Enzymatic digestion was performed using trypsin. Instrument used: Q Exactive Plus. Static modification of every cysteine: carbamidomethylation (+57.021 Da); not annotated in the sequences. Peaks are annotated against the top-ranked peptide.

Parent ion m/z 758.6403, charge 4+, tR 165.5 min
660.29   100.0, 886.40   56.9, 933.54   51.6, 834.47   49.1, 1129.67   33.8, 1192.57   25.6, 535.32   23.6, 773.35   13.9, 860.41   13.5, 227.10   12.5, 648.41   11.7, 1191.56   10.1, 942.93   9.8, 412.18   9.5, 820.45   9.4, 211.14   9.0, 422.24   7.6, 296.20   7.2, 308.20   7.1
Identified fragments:
ion	m/z
y5	660.29
y7	860.41
y10	1191.56
y15^2	886.40
y16^2	942.93
y21^2	1192.57
b2	211.14
b3	308.20
b5	535.32
b6	648.41
b8	834.47
b9	933.54
b11-H2O	1129.67
internal-PPLN	422.24
Best candidate: LPPLNIGEVLTLPEANFPSFSLPNCNR and a sodium ion in place of a proton (+21.982 Da), position not fixed by the fragments
Conf.: low